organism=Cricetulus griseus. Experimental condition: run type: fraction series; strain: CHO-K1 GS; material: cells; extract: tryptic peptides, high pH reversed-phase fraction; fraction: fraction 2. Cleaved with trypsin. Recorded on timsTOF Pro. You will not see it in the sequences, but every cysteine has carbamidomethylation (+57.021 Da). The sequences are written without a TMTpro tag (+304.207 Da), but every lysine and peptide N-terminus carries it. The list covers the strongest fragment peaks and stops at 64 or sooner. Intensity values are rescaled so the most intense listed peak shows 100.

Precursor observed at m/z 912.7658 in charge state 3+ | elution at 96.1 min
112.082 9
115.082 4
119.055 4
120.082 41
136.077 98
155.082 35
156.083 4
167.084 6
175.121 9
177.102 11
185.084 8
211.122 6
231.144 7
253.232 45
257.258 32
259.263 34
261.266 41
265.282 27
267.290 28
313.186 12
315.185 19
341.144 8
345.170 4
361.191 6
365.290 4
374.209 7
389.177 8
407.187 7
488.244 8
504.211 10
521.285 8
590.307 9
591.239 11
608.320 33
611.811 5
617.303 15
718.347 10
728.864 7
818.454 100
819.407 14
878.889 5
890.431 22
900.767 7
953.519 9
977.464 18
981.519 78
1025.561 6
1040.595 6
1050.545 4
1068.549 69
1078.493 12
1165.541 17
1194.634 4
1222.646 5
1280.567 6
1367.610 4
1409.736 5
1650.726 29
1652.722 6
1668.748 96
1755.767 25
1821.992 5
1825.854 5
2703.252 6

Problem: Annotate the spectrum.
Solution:
mz,ion
120.082,immonium F
136.077,immonium Y
155.082,int PG
175.121,y1
374.209,y4
504.211,int PGFSD
521.285,b2
590.307,b3-H2O
591.239,int PGFSDS
608.320,b3
617.303,y6
718.347,y7
818.454,b5
819.407,y8
890.431,y9
953.519,a6
977.464,y10
981.519,b6
1050.545,b7-H2O
1068.549,b7
1078.493,y11
1165.541,y12
1194.634,a9
1222.646,b9
1280.567,y13
1367.610,y14
1650.726,y17-H2O
1668.748,y17
1755.767,y18

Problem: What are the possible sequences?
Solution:
1) ESSPLYSPGFSDSTSATTENAAGR [99%]

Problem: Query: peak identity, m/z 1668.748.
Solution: The annotation at m/z 1668.748 is y17, which stands for the last 17 residues (PGFSDSTSATTENAAGR), charge 1+.

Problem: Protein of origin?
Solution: Microtubule-associated protein 1B isoform X2 (Map1b, A0A9J7GQS9), residues 1823 to 1846; number of other genes with the same peptide: 1.